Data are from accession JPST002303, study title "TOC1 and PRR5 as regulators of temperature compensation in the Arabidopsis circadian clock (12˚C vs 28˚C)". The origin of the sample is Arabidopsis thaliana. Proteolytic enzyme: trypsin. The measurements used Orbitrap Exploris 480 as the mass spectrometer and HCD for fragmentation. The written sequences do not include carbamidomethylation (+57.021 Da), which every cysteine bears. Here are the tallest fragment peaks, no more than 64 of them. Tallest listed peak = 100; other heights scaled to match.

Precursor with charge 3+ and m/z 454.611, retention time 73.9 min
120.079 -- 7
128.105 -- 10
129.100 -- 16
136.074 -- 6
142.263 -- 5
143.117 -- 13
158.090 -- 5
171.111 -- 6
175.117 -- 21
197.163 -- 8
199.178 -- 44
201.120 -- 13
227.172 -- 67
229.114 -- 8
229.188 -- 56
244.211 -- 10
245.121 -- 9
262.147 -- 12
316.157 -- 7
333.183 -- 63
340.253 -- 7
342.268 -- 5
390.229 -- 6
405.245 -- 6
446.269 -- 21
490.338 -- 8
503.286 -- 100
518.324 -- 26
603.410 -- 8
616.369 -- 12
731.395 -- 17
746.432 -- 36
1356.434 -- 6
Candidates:
  KLYLIDLGLASR: 99%
Molecular formula: C63H108N16O17
Calculated monoisotopic mass: 1360.8078 Da
Matched intensity: 76%
Backbone bonds with an ion: 9 of 11
Measured neutral mass: 1360.811 Da
What each peak is:
120.079 -- 7 = ?
128.105 -- 10 = ?
129.100 -- 16 = ?
136.074 -- 6 = imm(Y)
142.263 -- 5 = ?
143.117 -- 13 = internal LG-CO
158.090 -- 5 = y1-NH3
171.111 -- 6 = internal LG
175.117 -- 21 = y1
197.163 -- 8 = ?
199.178 -- 44 = internal LI-CO
201.120 -- 13 = internal ID-CO
227.172 -- 67 = internal LI
229.114 -- 8 = internal ID
229.188 -- 56 = ?
244.211 -- 10 = ?
245.121 -- 9 = y2-NH3
262.147 -- 12 = y2
316.157 -- 7 = y3-NH3
333.183 -- 63 = y3
340.253 -- 7 = ?
342.268 -- 5 = ?
390.229 -- 6 = ?
405.245 -- 6 = b3
446.269 -- 21 = y4
490.338 -- 8 = ?
503.286 -- 100 = y5
518.324 -- 26 = b4
603.410 -- 8 = ?
616.369 -- 12 = y6
731.395 -- 17 = y7
746.432 -- 36 = b6
1356.434 -- 6 = ?